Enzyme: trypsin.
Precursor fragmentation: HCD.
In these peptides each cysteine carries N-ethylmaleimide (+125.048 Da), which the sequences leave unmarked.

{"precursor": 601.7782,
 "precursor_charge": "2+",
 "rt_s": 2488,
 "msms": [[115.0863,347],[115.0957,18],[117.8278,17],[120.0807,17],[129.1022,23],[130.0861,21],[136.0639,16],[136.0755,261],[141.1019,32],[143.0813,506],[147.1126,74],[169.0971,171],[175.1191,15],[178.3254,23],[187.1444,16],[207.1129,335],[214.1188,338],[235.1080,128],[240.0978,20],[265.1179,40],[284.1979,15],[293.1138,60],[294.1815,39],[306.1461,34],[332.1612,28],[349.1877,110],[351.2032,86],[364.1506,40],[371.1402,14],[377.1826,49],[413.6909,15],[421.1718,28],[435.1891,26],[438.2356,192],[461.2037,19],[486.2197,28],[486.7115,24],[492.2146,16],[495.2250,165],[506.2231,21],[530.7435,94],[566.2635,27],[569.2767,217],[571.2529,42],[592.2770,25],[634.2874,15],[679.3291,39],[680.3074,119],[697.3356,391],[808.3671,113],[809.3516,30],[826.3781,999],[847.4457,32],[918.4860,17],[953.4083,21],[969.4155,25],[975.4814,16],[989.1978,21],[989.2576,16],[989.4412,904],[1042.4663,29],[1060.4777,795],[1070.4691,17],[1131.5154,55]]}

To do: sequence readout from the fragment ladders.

The neutral mass calculated from the precursor m/z 601.7782 and charge 2+ is 1201.542 Da.

y fragments, read from the C-terminus, starting with one water and one proton (19.018):
y1 147.1126: +128.0948 = K
y2 294.1815: +147.0689 = F
y3 351.2032: +57.0217 = G
y4 438.2356: +87.0324 = S
y5 569.2767: +131.0411 = M
y6 697.3356: +128.0589 = Q
y7 826.3781: +129.0425 = E
y8 989.4412: +163.0631 = Y
y9 1060.4777: +71.0365 = A
y10 1131.5154: +71.0377 = A
Gap from the last y ion to MH+: 71.03 = A

Stepping through the b ions from the N-terminus, beginning from a proton (1.007):
b2 143.0813: +142.0740 = maybe A + A
b3 214.1188: +71.0375 = A
b4 377.1826: +163.0638 = Y
b5 506.2231: +129.0405 = E
b6 634.2874: +128.0643 = Q

The matching sequence is AAAYEQMSGFK, which has a calculated mass of 1201.544 Da.

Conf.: very high
Assigned peaks:
- 115.09: a2+
- 120.08: imm F
- 129.10: y1-H2O+
- 130.09: y1-NH3+
- 136.08: imm Y
- 143.08: b2+
- 147.11: y1+
- 207.11: AY-CO internal
- 214.12: b3+
- 235.11: AY internal
- 265.12: YE-CO internal
- 293.11: YE internal
- 294.18: y2+
- 306.15: AAY internal
- 349.19: a4+
- 351.20: y3+
- 364.15: AYE internal
- 377.18: b4+
- 413.69: y7++
- 421.17: YEQ internal
- 435.19: AAYE internal
- 438.24: y4+
- 486.22: y8-H2O++
- 486.71: y8-NH3++
- 495.23: y8++
- 506.22: b5+
- 530.74: y9++
- 566.26: y10++
- 569.28: y5+
- 634.29: b6+
- 679.33: y6-H2O+
- 680.31: y6-NH3+
- 697.34: y6+
- 808.37: y7-H2O+
- 809.35: y7-NH3+
- 826.38: y7+
- 989.44: y8+
- 1042.47: y9-H2O+
- 1060.48: y9+
- 1131.52: y10+